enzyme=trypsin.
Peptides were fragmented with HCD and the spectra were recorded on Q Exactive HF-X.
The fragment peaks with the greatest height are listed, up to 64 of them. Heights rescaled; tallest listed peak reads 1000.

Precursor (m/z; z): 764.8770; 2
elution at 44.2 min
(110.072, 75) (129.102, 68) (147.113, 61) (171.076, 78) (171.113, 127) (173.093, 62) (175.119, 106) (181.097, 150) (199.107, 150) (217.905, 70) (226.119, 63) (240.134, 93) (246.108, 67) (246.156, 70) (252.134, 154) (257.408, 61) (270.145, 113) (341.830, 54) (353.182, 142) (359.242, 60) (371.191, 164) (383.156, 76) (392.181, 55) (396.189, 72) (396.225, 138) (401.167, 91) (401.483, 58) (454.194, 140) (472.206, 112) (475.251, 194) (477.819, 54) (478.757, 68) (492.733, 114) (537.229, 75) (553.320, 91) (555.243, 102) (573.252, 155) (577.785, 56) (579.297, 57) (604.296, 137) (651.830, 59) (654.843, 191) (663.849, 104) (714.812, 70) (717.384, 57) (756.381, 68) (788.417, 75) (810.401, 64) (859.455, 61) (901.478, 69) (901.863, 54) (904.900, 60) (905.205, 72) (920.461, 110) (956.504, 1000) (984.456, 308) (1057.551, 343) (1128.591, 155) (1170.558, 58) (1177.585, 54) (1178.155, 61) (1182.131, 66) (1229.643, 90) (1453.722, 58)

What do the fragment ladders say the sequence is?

For the precursor at m/z 764.8770 in charge state 2+, the neutral mass is 1527.739 Da.

y ladder, starting at 19.018 for water plus a proton, read from the C-terminus:
y1 147.113: +128.095 = K
y? 475.251: +328.138 = residues not identified by this step
y? 604.296: +129.045 = E
y? 717.384: +113.088 = L/I
y? 788.417: +71.033 = A
y? 859.455: +71.038 = A
y? 956.504: +97.049 = P
y? 1057.551: +101.047 = T
y? 1128.591: +71.040 = A
y? 1229.643: +101.052 = T
Remainder from the last y ion to MH+: 299.10 = residues not identified by this step

Beginning at a proton (1.007), read the b ions from the N-terminus:
b? 401.167: +400.160 = residues not identified by this step
b? 472.206: +71.039 = A
b? 573.252: +101.046 = T

Sequence with mass gaps: <299.10>TATPAALE<328.138>K. Any L could be I.

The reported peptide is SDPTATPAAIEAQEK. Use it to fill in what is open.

- SDP: calculated 299.112, observed 299.10
- AQE: calculated 328.138, observed 328.138
Whole peptide: calculated 1527.742 Da, measured 1527.739.

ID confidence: 99%
Identified fragments:
| m/z | ion |
|---|---|
| 129.102 | y1-H2O |
| 147.113 | y1 |
| 171.113 | internal PT-CO |
| 173.093 | internal TA |
| 181.097 | internal PT-H2O |
| 199.107 | internal PT |
| 240.134 | internal PAA |
| 252.134 | internal PTA-H2O |
| 270.145 | internal PTA |
| 371.191 | internal PTAT |
| 383.156 | b4-H2O |
| 401.167 | b4 |
| 454.194 | b5-H2O |
| 472.206 | b5 |
| 475.251 | y4 |
| 478.757 | y9^2+ |
| 555.243 | b6-H2O |
| 573.252 | b6 |
| 604.296 | y5 |
| 654.843 | y13-H2O^2+ |
| 663.849 | y13^2+ |
| 717.384 | y6 |
| 788.417 | y7 |
| 859.455 | y8 |
| 956.504 | y9 |
| 1057.551 | y10 |
| 1128.591 | y11 |
| 1229.643 | y12 |